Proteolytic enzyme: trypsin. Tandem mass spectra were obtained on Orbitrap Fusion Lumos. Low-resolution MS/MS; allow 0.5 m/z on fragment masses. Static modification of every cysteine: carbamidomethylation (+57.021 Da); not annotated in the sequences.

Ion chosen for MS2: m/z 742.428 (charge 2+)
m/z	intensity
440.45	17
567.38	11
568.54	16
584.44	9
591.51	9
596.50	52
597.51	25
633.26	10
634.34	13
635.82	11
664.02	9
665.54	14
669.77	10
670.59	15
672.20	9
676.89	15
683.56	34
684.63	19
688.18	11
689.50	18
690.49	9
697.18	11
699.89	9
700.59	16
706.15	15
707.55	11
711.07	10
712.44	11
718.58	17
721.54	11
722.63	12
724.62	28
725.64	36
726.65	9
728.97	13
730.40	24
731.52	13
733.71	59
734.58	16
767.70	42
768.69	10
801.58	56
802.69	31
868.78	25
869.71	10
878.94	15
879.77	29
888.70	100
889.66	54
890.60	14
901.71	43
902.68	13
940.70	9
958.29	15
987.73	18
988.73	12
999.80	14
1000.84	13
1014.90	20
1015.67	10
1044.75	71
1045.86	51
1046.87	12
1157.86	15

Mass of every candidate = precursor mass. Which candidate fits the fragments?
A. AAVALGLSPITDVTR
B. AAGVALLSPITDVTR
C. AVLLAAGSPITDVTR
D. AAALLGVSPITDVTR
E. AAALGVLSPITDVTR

The answer is D. Matches among the b and y ions: 5 for A, 5 for B, 5 for C, 10 for D and 7 for E.

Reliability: firm, 99%
Annotated peaks:
591.51	y5
801.58	y7
888.70	y8
987.73	y9
1044.75	y10
1157.86	y11
440.45	b5
596.50	b7
683.56	b8
665.54	b8-H2O
733.71	parent-H2O++
597.51	b7 isotope
684.63	b8 isotope
802.69	y7 isotope
889.66	y8 isotope
988.73	y9 isotope
1045.86	y10 isotope